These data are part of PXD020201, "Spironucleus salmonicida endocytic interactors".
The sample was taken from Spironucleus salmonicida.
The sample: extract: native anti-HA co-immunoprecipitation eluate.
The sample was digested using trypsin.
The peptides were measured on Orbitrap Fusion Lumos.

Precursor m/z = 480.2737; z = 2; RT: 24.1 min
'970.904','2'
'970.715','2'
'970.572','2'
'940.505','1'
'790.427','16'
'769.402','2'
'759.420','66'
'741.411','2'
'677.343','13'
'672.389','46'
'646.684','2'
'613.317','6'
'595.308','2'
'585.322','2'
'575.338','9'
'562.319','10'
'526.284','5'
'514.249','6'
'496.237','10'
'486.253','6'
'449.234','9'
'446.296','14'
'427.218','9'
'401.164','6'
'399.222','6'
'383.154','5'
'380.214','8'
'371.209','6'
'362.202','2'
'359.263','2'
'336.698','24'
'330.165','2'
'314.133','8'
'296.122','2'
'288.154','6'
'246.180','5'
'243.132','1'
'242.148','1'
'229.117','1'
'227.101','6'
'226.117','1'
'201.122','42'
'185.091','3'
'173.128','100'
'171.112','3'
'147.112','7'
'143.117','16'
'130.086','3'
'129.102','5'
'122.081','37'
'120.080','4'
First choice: SLSPESLVK (very strong, 99%)
PTMs: none
Molecular formula: C42H74N10O15
Calculated monoisotopic mass: 958.5335 Da
Share of listed intensity explained: 74%
Backbone bonds with an ion: 7 of 8
Protein: Arginine deiminase (SS50377_10960, V6LYQ5)
Location: 113-121
Organism: Spironucleus salmonicida
Measured neutral mass: 958.533 Da
Marked peaks:
| m/z | ion |
|---|---|
| 147.112 | y1 |
| 246.180 | y2 |
| 359.263 | y3 |
| 446.296 | y4 |
| 575.338 | y5 |
| 672.389 | y6 |
| 336.698 | y6 2+ |
| 759.420 | y7 |
| 380.214 | y7 2+ |
| 201.122 | b2 |
| 288.154 | b3 |
| 514.249 | b5 |
| 129.102 | y1-H2O |
| 130.086 | y1-NH3 |
| 741.411 | y7-H2O |
| 371.209 | y7-H2O 2+ |
| 496.237 | b5-H2O |
| 173.128 | a2 |
| 486.253 | a5 |
| 185.091 | int(SP) |
| 227.101 | int(PE) |
| 296.122 | int(SPE-H2O) |
| 314.133 | int(SPE) |
| 330.165 | int(ESL) |
| 401.164 | int(SPES) |
| 427.218 | int(LSPE) |
| 526.284 | int(PESLV) |